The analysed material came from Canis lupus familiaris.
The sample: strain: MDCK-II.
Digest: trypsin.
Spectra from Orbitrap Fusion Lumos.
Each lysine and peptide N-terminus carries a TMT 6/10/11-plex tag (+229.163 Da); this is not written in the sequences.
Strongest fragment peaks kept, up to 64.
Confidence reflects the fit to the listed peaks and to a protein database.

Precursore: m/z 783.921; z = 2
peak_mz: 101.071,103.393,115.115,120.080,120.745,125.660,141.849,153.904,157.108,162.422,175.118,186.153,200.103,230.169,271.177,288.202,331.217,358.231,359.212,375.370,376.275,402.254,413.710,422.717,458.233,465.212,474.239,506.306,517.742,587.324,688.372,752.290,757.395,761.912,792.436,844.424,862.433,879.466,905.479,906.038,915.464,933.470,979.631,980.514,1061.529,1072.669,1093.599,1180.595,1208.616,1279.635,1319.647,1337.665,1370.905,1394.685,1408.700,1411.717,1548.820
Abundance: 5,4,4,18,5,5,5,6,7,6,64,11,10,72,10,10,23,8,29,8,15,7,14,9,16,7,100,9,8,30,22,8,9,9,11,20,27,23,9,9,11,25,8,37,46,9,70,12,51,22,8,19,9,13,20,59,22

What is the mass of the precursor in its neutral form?
1565.827 Da; that is (m/z − 1.00728) times 2.

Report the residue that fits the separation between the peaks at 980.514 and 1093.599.
The residue mass of leucine or isoleucine (L/I) is 113.084, which matches the gap of 113.085.

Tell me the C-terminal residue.
Arginine (R)

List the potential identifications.
EDITSSAQFALR (very high, 99%)

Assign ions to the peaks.
y1 +R at 175.118, y2 +L at 288.202, y4 +FA at 506.306, y7 +SAQ at 792.436, y8 +S at 879.466, y9 +T at 980.514, y10 +I at 1093.599, b1 +E at 359.212, b2 +D at 474.239, b3 +I at 587.324, b4 +T at 688.372, b6 +SS at 862.433, b7 +A at 933.470, b8 +Q at 1061.529, b10 +FA at 1279.635, y1-H2O at 157.108, y2-NH3 at 271.177, b5-H2O at 757.395, b6-H2O at 844.424, b7-H2O at 915.464, a1 at 331.217, a7 at 905.479, internal AQ at 200.103, imm. Q at 101.071, imm. F at 120.080, cleaved tag at 230.169

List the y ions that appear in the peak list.
y1, y2, y4, y7, y8, y9 and y10.

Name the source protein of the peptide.
Zinc finger RNA-binding protein (ZFR, A0A8C0SGD0), residues 1007 to 1018.

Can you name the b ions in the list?
b1, b2, b3, b4, b6, b7, b8 and b10.

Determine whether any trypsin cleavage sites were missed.
It has none.